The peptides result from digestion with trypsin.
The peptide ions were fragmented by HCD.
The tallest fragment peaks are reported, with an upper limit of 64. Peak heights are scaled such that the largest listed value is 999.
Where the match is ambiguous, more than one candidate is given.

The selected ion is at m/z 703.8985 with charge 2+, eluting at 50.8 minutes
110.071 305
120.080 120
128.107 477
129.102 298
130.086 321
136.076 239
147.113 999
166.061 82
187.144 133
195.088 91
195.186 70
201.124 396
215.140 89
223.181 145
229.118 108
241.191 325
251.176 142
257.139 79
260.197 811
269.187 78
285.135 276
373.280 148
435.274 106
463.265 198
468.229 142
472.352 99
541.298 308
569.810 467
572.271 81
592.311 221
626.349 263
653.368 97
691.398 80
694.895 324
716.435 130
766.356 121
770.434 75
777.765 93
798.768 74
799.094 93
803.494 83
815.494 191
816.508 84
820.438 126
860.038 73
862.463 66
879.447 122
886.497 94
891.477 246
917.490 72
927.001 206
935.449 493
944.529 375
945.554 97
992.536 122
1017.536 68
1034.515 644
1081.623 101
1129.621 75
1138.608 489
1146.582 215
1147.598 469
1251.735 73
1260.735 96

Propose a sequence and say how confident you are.
[+42.0106]-LLGHEVEDVIIK
Confidence in the match: very strong

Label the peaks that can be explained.
147.113 y(1) | 260.197 y(2) | 373.280 y(3) | 472.352 y(4) | 815.494 y(7) | 944.529 y(8) | 541.298 y(9)++ | 1138.608 y(10) | 569.810 y(10)++ | 626.349 y(11)++ | 269.187 b(2) | 463.265 b(4) | 592.311 b(5) | 935.449 b(8) | 468.229 b(8)++ | 1034.515 b(9) | 1147.598 b(10) | 129.102 y(1)-H2O | 130.086 y(1)-NH3 | 251.176 b(2)-H2O | 128.107 a(1) | 241.191 a(2) | 435.274 a(4) | 694.895 p-H2O++ | 195.088 internal GH | 201.124 internal EV-CO | 229.118 internal EV | 110.071 immonium H